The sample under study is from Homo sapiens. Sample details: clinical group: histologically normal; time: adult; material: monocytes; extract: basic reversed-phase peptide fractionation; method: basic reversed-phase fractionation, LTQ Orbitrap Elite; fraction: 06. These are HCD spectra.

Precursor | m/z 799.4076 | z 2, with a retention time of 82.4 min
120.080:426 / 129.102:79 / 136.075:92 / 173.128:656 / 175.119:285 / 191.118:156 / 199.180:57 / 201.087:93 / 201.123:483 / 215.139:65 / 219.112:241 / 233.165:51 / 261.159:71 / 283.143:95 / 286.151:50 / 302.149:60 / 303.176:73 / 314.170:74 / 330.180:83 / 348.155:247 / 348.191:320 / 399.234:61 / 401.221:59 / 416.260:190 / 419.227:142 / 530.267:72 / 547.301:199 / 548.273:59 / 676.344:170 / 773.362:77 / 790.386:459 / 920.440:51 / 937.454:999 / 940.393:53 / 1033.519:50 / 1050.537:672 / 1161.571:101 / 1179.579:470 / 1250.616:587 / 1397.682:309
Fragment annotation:
175.119 y1
303.176 y2
416.260 y3
547.301 y4
676.344 y5
790.386 y6
937.454 y7
1050.537 y8
1179.579 y9
1250.616 y10
1397.682 y11
201.123 b2
348.191 b3
419.227 b4
548.273 b5
286.151 y2-NH3
399.234 y3-NH3
773.362 y6-NH3
1161.571 y9-H2O
330.180 b3-H2O
401.221 b4-H2O
173.128 a2
191.118 int. FA-CO
201.087 int. AE
219.112 int. FA
233.165 int. LF-CO
261.159 int. LF
314.170 int. AEL
348.155 int. FAE
120.080 F immonium
Top candidate: SLFAELFNEMLQR
Reliability: firm, 99%
Runners-up: none found
Calculated monoisotopic mass: 1596.7970 Da; Share of listed intensity explained: 92%; Bonds covered: 11 of 12; Protein's organism: Homo sapiens; Observed mass: 1596.801 Da; Residues whose order the peaks leave open: S1-L2